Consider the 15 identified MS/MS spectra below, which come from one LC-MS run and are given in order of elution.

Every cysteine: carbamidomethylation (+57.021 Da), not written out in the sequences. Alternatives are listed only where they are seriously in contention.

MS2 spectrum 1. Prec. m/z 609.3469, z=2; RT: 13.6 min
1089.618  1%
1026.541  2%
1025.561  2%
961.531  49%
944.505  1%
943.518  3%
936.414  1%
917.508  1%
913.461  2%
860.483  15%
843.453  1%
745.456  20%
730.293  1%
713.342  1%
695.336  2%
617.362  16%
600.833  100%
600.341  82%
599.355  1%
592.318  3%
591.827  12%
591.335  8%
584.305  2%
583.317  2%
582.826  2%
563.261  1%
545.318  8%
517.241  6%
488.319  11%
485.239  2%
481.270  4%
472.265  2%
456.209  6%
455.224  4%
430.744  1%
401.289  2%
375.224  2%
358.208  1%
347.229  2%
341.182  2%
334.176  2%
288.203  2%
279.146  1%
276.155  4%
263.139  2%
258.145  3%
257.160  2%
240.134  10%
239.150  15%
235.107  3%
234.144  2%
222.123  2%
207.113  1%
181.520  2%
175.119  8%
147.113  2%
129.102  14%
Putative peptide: QKTDKESLLR
Reliability: 99%
Competing matches: none in contention
Matched peaks:
- precursor-NH3²⁺, 600.833
- precursor-H2O²⁺, 600.341
- y8, 961.531
- y6, 745.456
- y5, 617.362
- b2-H2O, 239.150
- y7, 860.483
- y4, 488.319
- b2-NH3, 240.134
- y1, 175.119
- y9²⁺, 545.318
- b4-NH3, 456.209
- y8²⁺, 481.270
- b4-H2O, 455.224
- y8-H2O, 943.518
- internal KE, 258.145
- b5-NH3, 584.305
- b9-NH3, 1026.541
- y2, 288.203
- y3, 401.289
- b3-NH3, 341.182
- b2, 257.160
- y8-H2O²⁺, 472.265
- b5-H2O, 583.317
- b9-H2O, 1025.561
- b8-NH3, 913.461
- b6-NH3, 713.342
- y9, 1089.618
- b3, 358.208
- y5-H2O, 599.355
- y7²⁺, 430.744
- y7-NH3, 843.453
- y8-NH3, 944.505

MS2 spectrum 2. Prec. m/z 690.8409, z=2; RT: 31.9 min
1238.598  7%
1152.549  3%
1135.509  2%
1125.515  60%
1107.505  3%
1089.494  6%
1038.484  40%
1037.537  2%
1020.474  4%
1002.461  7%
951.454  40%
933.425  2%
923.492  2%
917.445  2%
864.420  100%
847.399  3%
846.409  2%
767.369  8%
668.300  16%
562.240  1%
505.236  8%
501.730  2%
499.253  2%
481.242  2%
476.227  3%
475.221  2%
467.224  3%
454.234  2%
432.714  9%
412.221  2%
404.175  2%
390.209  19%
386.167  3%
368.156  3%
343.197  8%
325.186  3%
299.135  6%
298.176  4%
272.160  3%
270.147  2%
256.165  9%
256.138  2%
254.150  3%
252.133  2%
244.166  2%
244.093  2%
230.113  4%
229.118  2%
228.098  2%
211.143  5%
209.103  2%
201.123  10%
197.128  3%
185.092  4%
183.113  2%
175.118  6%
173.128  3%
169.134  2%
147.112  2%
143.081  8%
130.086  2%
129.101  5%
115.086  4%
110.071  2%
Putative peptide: AALSSSPVYDSQR
Reliability: 99%
Competing matches: none in contention
Matched peaks:
- y7, 864.420
- y10, 1125.515
- y8, 951.454
- y9, 1038.484
- y3, 390.209
- y5, 668.300
- internal LS, 201.123
- b3, 256.165
- y7²⁺, 432.714
- b4, 343.197
- b2, 143.081
- y4, 505.236
- y6, 767.369
- y11, 1238.598
- y1, 175.118
- a2, 115.086
- y9-H2O, 1020.474
- internal SP, 185.092
- internal PV, 197.128
- b4-H2O, 325.186
- y10-H2O, 1107.505
- y7-NH3, 847.399
- y8-H2O²⁺, 467.224
- internal ALS, 272.160
- internal LS-CO, 173.128
- internal ALS-H2O, 254.150
- y8²⁺, 476.227
- b5-H2O, 412.221
- b6-H2O, 499.253
- y7-H2O, 846.409
- internal PV-CO, 169.134
- internal PVYD, 475.221
- internal LS-H2O, 183.113

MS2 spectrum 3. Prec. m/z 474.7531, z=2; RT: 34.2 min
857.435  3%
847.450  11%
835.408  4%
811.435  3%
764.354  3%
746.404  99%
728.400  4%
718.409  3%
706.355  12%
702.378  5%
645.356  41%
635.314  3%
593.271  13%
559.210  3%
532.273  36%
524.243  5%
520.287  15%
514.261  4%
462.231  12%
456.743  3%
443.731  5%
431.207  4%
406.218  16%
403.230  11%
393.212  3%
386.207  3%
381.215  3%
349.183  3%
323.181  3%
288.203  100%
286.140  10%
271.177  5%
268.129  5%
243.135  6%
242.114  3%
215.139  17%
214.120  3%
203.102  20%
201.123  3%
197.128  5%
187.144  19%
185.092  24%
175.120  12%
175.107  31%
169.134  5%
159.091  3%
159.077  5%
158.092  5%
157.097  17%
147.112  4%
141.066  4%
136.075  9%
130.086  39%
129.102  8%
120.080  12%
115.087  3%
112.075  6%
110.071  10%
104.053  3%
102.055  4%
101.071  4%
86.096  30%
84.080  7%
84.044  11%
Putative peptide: TTTLEDLR
Reliability: 99%
Competing matches: none in contention
Matched peaks:
- y2, 288.203
- y6, 746.404
- y5, 645.356
- y4, 532.273
- a2, 175.107
- L/I immonium, 86.096
- b2-H2O, 185.092
- b2, 203.102
- internal TL-CO, 187.144
- internal TL, 215.139
- y1, 175.120
- E-H2O immonium, 84.044
- y7, 847.450
- y3, 403.230
- b3-H2O, 286.140
- internal LE, 243.135
- internal TL-H2O, 197.128
- y2-NH3, 271.177
- y1-NH3, 158.092
- y4-H2O, 514.261
- E immonium, 102.055
- y6-H2O, 728.400
- y3-NH3, 386.207
- y5²⁺, 323.181

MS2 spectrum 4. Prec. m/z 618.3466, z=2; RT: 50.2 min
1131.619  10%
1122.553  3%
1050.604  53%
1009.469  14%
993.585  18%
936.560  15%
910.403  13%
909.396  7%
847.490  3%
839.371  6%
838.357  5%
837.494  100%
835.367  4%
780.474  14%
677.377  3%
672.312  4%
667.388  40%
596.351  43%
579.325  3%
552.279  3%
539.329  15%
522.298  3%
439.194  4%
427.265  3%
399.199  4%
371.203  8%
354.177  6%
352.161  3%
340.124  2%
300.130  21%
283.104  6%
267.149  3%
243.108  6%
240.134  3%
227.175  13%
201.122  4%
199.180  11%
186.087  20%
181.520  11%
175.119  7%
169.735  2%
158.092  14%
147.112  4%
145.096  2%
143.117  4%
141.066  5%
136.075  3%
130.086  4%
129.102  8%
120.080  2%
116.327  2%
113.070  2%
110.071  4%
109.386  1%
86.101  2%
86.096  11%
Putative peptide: NAGGVGLAGPGPLR
Reliability: 99%
Competing matches: none in contention
Matched peaks:
- y9, 837.494
- y12, 1050.604
- y6, 596.351
- y7, 667.388
- b4, 300.130
- b2, 186.087
- y11, 993.585
- y5, 539.329
- y10, 936.560
- y8, 780.474
- a2, 158.092
- L/I immonium, 86.096
- a5, 371.203
- y1, 175.119
- b4-NH3, 283.104
- b3, 243.108
- b5, 399.199
- b6-NH3, 439.194
- b7-NH3, 552.279
- y5-NH3, 522.298
- y6-NH3, 579.325

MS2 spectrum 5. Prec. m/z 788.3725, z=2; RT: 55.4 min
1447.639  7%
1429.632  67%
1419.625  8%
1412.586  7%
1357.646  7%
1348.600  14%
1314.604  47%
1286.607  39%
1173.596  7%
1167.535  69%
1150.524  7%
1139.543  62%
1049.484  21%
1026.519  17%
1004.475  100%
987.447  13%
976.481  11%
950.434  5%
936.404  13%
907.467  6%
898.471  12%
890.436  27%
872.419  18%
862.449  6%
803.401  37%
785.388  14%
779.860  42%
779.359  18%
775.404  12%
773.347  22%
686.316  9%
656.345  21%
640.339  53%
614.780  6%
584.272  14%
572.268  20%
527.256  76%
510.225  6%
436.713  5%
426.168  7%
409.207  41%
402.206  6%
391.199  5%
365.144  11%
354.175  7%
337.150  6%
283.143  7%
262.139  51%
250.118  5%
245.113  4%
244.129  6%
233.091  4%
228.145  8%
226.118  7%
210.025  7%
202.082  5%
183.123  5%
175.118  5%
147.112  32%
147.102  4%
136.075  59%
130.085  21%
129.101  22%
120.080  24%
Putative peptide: RAPSDIYSNYFDK
Reliability: 99%
Competing matches: none in contention
Matched peaks:
- b9, 1004.475
- b5, 527.256
- b10, 1167.535
- b12, 1429.632
- a10, 1139.543
- Y immonium, 136.075
- b6, 640.339
- y2, 262.139
- b11, 1314.604
- precursor-NH3²⁺, 779.860
- y3, 409.207
- a11, 1286.607
- b7, 803.401
- y1, 147.112
- b8, 890.436
- F immonium, 120.080
- y6, 773.347
- y1-H2O, 129.101
- y8, 1049.484
- y1-NH3, 130.085
- y4, 572.268
- precursor-H2O²⁺, 779.359
- b8-H2O, 872.419
- b10²⁺, 584.272
- b7-H2O, 785.388
- y11, 1348.600
- b9-NH3, 987.447
- y7, 936.404
- a7, 775.404
- a9, 976.481
- internal YSN, 365.144
- y5, 686.316
- b2, 228.145
- y12, 1419.625
- b10-NH3, 1150.524
- y2-H2O, 244.129
- b7²⁺, 402.206
- b5-NH3, 510.225
- b8-H2O²⁺, 436.713
- internal SN, 202.082
- y3-H2O, 391.199
- y2-NH3, 245.113

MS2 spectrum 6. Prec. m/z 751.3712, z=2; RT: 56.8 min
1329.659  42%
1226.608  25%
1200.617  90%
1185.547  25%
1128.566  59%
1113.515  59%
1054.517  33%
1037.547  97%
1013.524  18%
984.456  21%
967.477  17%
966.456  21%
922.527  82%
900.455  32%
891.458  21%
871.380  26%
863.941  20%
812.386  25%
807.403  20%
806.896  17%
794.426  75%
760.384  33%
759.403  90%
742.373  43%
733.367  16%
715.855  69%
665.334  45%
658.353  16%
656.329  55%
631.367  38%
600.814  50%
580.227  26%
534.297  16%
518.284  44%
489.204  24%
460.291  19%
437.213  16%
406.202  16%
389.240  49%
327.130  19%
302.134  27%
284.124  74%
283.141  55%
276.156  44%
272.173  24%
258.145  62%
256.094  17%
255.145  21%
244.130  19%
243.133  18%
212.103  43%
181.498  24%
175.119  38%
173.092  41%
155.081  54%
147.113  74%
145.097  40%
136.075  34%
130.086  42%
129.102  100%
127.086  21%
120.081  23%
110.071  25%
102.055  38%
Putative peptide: ATEYDKYLELEK
Reliability: 90%
Competing matches: none in contention
Matched peaks:
- y1-H2O, 129.102
- y8, 1037.547
- y9, 1200.617
- y7, 922.527
- y6, 794.426
- y1, 147.113
- b3-H2O, 284.124
- y11²⁺, 715.855
- y2-H2O, 258.145
- b9, 1113.515
- y10-H2O²⁺, 656.329
- b2-H2O, 155.081
- y9²⁺, 600.814
- y3, 389.240
- y10²⁺, 665.334
- y2, 276.156
- y4, 518.284
- precursor-H2O²⁺, 742.373
- y10, 1329.659
- y1-NH3, 130.086
- b2, 173.092
- a2, 145.097
- E immonium, 102.055
- y5, 631.367
- Y immonium, 136.075
- b3, 302.134
- b7, 871.380
- b5, 580.227
- b10, 1226.608
- b8, 984.456
- b8-H2O, 966.456
- internal DK, 244.130
- internal LE, 243.133
- internal KYLE, 534.297

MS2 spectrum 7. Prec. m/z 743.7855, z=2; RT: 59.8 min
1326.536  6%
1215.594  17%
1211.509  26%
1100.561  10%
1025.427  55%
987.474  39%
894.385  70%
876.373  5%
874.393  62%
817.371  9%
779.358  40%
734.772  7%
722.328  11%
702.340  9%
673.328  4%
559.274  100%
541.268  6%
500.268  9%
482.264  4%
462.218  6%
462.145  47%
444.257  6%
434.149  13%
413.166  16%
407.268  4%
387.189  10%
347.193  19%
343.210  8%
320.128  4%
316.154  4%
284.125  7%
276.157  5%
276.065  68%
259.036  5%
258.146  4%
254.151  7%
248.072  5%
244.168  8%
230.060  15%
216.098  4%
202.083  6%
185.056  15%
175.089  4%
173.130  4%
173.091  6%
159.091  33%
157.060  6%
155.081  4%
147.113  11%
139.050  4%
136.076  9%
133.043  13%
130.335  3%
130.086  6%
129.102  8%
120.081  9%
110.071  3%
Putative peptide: CDWMDGYPDAEK
Reliability: 99%
Competing matches: none in contention
Matched peaks:
- y5, 559.274
- y8, 894.385
- b2, 276.065
- y9, 1025.427
- b3, 462.145
- y7, 779.358
- W immonium, 159.091
- y10, 1211.509
- y3, 347.193
- internal PDAE, 413.166
- a3, 434.149
- a1, 133.043
- y1, 147.113
- Y immonium, 136.076
- y1-H2O, 129.102
- internal PDA, 284.125
- precursor-H2O²⁺, 734.772
- y11, 1326.536
- y4, 462.218
- y1-NH3, 130.086
- y5-H2O, 541.268
- a2, 248.072
- y2, 276.157
- y8-H2O, 876.373
- y2-H2O, 258.146
Likely co-fragmented peptide: ATVDLLGDEETPAR (2+), giving b2 173.091, y3 343.210, b4 387.189, y4 444.257, y6 702.340, y7 817.371, y8 874.393, y9 987.474, y10 1100.561, y11 1215.594

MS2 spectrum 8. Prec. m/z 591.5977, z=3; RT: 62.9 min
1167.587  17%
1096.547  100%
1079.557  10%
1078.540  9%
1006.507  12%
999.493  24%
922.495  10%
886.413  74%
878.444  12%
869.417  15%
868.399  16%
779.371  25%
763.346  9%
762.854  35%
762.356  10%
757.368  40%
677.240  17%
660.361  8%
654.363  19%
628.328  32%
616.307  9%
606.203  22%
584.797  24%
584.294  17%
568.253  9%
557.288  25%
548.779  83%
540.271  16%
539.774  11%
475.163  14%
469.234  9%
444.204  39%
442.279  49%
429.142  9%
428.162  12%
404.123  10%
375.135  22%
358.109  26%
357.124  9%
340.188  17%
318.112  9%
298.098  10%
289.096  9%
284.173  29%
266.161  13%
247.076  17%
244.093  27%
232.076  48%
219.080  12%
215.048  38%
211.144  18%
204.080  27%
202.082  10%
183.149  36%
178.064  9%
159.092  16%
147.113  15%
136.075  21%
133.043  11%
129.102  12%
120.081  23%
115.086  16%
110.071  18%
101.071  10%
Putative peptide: ACQDMAPIEEALCHK
Reliability: 99%
Competing matches: none in contention
Matched peaks:
- y9, 1096.547
- y9²⁺, 548.779
- y7, 886.413
- b2, 232.076
- y6, 757.368
- y3, 444.204
- internal PI-CO, 183.149
- y13-NH3²⁺, 762.854
- y5, 628.328
- y2, 284.173
- a2, 204.080
- internal QD, 244.093
- y4, 557.288
- y10²⁺ iso1, 584.797
- y8, 999.493
- b5, 606.203
- internal QDM, 375.135
- internal PI, 211.144
- H immonium, 110.071
- internal DM, 247.076
- b6, 677.240
- y10²⁺, 584.294
- y10, 1167.587
- internal PIE, 340.188
- internal PIEEA, 540.271
- y7-H2O, 868.399
- y1, 147.113
- b4, 475.163
- y2-H2O, 266.161
- internal DM-CO, 219.080
- y1-H2O, 129.102
- C(cam) immonium, 133.043
- y9-H2O²⁺, 539.774
- internal CQD, 404.123
- Q immonium, 101.071
- y13-H2O²⁺, 762.356
- internal CH, 298.098
- internal PIEE, 469.234
- y9-H2O, 1078.540
- internal CQ, 289.096
- internal DMA, 318.112

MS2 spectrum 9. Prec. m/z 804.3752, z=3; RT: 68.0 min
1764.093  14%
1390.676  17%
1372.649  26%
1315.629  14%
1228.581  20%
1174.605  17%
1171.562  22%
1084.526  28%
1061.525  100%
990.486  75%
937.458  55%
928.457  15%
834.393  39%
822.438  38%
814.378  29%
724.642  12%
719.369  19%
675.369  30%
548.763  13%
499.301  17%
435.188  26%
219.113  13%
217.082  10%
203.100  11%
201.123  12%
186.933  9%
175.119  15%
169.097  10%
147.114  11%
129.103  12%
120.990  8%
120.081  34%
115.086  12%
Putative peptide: APTGQNSTGPQGSGSFDFGEQLTK
Reliability: 90%
Competing matches: none in contention
Matched peaks:
- y8, 937.458
- y7, 822.438
- F immonium, 120.081
- y6, 675.369
- b9, 814.378
- y9, 1084.526
- y13, 1372.649
- y10, 1171.562
- y11, 1228.581
- y12, 1315.629
- y1-H2O, 129.103
- y1, 147.114
- b2, 169.097

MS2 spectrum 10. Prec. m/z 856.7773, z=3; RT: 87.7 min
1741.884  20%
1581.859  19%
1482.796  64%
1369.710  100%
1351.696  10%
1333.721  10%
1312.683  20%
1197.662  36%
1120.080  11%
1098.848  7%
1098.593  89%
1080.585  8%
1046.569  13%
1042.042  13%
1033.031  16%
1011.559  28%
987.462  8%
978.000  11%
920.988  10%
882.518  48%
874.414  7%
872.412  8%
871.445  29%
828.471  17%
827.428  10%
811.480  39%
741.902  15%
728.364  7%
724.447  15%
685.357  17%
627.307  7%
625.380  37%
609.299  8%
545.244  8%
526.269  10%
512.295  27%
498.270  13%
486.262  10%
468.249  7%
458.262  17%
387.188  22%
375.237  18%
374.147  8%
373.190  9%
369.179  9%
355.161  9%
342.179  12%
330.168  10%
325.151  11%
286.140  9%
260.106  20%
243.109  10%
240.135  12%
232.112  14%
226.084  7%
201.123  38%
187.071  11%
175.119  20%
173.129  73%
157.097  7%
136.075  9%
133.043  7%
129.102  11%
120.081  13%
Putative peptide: SLEGVQNVCVLGDVSEASVLHTVR
Reliability: 99%
Competing matches: none in contention
Matched peaks:
- y13, 1369.710
- y10, 1098.593
- a2, 173.129
- y14, 1482.796
- y8, 882.518
- y7, 811.480
- b2, 201.123
- y5, 625.380
- y11, 1197.662
- y16²⁺, 871.445
- y9, 1011.559
- y4, 512.295
- b4, 387.188
- internal VC, 260.106
- y16, 1741.884
- y12, 1312.683
- y1, 175.119
- y15, 1581.859
- y3, 375.237
- a5, 458.262
- y13²⁺, 685.357
- y19-H2O²⁺, 1033.031
- y6, 724.447
- y14²⁺, 741.902
- internal VC-CO, 232.112
- y19²⁺, 1042.042
- internal VQN, 342.179
- internal GV-CO, 129.102
- y18²⁺, 978.000
- internal EG, 187.071
- y21²⁺, 1120.080
- y17²⁺, 920.988
- b3, 330.168
- b8, 827.428
- y13-H2O, 1351.696
- internal QN, 243.109
- b5, 486.262
- internal CVL, 373.190
- internal EGV, 286.140
- b4-H2O, 369.179
- b9, 987.462
- y10-H2O, 1080.585
- internal NVC, 374.147
- b5-H2O, 468.249
- b7, 728.364
- C(cam) immonium, 133.043
- internal GV, 157.097

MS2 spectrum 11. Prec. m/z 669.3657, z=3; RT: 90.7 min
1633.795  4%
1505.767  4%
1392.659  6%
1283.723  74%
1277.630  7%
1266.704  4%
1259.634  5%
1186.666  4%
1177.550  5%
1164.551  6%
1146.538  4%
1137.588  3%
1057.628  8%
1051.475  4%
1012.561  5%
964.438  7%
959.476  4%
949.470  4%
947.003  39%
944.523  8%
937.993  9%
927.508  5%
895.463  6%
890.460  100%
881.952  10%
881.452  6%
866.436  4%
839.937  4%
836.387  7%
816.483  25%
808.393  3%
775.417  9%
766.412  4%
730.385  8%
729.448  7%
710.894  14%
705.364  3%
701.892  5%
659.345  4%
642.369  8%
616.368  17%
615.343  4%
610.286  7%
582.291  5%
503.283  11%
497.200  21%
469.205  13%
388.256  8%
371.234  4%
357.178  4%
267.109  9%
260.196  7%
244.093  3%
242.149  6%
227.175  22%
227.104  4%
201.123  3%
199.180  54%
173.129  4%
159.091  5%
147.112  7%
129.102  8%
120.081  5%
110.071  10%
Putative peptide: ILTEEHPELQSLLDQLK
Reliability: 99%
Competing matches: none in contention
Matched peaks:
- y15²⁺, 890.460
- y11, 1283.723
- a2, 199.180
- y16²⁺, 947.003
- y7, 816.483
- b2, 227.175
- internal TEEH, 497.200
- y5, 616.368
- y12²⁺, 710.894
- y4, 503.283
- H immonium, 110.071
- y15-NH3²⁺, 881.952
- internal EH, 267.109
- y13²⁺, 775.417
- y16-H2O²⁺, 937.993
- y11²⁺, 642.369
- y9, 1057.628
- y3, 388.256
- y1-H2O, 129.102
- y1, 147.112
- y6, 729.448
- b11, 1277.630
- y2, 260.196
- y15-H2O²⁺, 881.452
- internal LQ, 242.149
- y8-NH3, 927.508
- y12-H2O²⁺, 701.892
- b11-H2O, 1259.634
- internal PE, 227.104
- internal LDQ, 357.178
- b8, 949.470
- y11-NH3, 1266.704
- y10, 1186.666
- y14²⁺, 839.937
- y13-H2O²⁺, 766.412
- internal SL-CO, 173.129
- internal DQ, 244.093
- b6-H2O, 705.364
- internal SL, 201.123

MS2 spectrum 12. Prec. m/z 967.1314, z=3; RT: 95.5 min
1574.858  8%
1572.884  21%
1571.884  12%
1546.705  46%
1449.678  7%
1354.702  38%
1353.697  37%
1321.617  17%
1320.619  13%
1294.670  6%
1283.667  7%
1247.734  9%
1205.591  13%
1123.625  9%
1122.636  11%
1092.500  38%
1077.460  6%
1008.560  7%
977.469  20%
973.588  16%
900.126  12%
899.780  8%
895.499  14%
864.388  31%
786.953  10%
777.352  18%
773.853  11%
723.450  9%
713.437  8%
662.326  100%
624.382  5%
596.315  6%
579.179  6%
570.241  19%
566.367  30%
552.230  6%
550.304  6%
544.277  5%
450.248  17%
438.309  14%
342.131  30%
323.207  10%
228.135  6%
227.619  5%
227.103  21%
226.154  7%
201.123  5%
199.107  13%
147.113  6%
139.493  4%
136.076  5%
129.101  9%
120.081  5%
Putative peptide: KPLVWVGDLNCAPEDIDLSDPDQFR
Reliability: 90%
Competing matches: none in contention
Matched peaks:
- y5, 662.326
- y13, 1546.705
- y9, 1092.500
- b12 iso1, 1354.702
- b12, 1353.697
- y7, 864.388
- internal PED, 342.131
- internal PE, 227.103
- y8, 977.469
- internal PEDID, 570.241
- y6, 777.352
- y3, 450.248
- y11 iso1, 1321.617
- b8, 895.499
- b4, 438.309
- y10, 1205.591
- y11, 1320.619
- internal PE-CO, 199.107
- b10, 1122.636
- y13²⁺, 773.853
- b6, 723.450
- b2, 226.154
- internal LN, 228.135
- b5, 624.382
- F immonium, 120.081
- internal LS, 201.123

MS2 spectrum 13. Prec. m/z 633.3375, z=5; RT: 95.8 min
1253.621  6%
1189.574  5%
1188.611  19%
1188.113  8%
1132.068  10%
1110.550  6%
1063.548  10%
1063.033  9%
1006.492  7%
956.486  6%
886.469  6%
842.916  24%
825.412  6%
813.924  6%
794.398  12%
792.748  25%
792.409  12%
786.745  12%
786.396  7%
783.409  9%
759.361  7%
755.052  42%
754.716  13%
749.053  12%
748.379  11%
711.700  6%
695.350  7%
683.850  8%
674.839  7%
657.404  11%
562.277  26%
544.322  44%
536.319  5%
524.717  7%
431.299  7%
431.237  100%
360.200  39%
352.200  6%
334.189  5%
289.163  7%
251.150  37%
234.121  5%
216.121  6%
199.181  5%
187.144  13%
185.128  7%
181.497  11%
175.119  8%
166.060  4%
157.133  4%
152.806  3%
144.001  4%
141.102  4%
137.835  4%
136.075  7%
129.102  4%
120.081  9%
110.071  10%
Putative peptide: LHTLAFDENNKLWVLGSHGELMLLAANR
Reliability: 90%
Competing matches: none in contention
Matched peaks:
- y4, 431.237
- y5, 544.322
- y3, 360.200
- b2, 251.150
- b21³⁺ iso1, 792.748
- b21²⁺ iso1, 1188.611
- b20³⁺, 754.716
- b21³⁺, 792.409
- y6, 657.404
- H immonium, 110.071
- F immonium, 120.081
- y1, 175.119
- b21²⁺, 1188.113
- y2, 289.163
- internal LA, 185.128
- b22²⁺, 1253.621
- b19³⁺, 711.700
- y4²⁺, 216.121
- b3, 352.200
- b5, 536.319
- b3-H2O, 334.189
- internal LA-CO, 157.133

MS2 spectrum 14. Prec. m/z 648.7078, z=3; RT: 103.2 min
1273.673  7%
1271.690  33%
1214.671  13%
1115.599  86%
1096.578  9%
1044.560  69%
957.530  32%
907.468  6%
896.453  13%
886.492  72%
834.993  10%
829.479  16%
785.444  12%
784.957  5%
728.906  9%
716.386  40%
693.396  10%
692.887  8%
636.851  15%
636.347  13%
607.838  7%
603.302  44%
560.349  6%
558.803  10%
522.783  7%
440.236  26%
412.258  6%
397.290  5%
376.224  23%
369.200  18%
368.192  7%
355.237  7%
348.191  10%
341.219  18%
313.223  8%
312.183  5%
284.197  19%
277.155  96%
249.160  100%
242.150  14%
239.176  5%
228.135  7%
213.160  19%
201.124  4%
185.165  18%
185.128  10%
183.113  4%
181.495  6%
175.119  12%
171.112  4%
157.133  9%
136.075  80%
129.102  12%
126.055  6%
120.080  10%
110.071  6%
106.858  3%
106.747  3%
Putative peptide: YLVLALGVASAGLLYAGHR
Reliability: 99%
Competing matches: none in contention
Matched peaks:
- a2, 249.160
- b2, 277.155
- y11, 1115.599
- Y immonium, 136.075
- y8, 886.492
- y10, 1044.560
- y5, 603.302
- y6, 716.386
- y13, 1271.690
- y9, 957.530
- y4, 440.236
- b3, 376.224
- internal LV, 213.160
- internal VLA, 284.197
- internal ALGV, 341.219
- internal LV-CO, 185.165
- y3, 369.200
- y7, 829.479
- y13²⁺ iso1, 636.851
- internal ALG, 242.150
- y13²⁺, 636.347
- y12, 1214.671
- y1, 175.119
- internal LA, 185.128
- internal LYA, 348.191
- internal LA-CO, 157.133
- y14²⁺, 692.887
- y10²⁺, 522.783
- internal GVA, 228.135
- y12²⁺, 607.838
- internal LALG, 355.237
- b5, 560.349
- H immonium, 110.071
- y16²⁺, 784.957
- y2, 312.183
- internal LG, 171.112

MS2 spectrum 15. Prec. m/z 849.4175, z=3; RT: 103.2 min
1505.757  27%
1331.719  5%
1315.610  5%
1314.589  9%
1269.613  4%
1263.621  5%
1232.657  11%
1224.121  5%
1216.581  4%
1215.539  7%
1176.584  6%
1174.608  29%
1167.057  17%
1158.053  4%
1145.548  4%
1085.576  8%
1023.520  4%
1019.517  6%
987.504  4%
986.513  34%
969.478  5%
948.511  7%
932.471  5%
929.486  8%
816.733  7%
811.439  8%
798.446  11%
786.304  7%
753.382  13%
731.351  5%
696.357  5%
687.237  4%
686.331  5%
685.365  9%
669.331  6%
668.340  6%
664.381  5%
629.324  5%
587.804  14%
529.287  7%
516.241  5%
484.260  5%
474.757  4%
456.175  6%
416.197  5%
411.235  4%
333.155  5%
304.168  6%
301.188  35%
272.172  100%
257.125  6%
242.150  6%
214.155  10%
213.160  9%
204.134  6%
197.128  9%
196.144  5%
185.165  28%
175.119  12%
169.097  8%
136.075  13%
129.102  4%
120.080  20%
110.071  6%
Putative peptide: GIMNLPNEDCAVFVGMLQQQPGK
Reliability: 90%
Competing matches: none in contention
Matched peaks:
- y3, 301.188
- y9, 986.513
- F immonium, 120.080
- y7, 798.446
- y11, 1232.657
- y6, 685.365
- b12, 1314.589
- y10, 1085.576
- y8, 929.486
- b5, 529.287
- y2, 204.134
- internal PNED, 456.175
- internal FVG, 304.168
- y6-NH3, 668.340
- y9-NH3, 969.478
- b4, 416.197
- y12, 1331.719
- y4-H2O, 411.235
- y1-H2O, 129.102

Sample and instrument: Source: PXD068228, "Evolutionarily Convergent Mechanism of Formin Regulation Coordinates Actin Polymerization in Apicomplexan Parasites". Organism of origin: Toxoplasma gondii ME49. Conditions of this sample: strain: ME49; extract: in-gel tryptic digest. The sample was digested using trypsin. Instrument | Orbitrap Eclipse.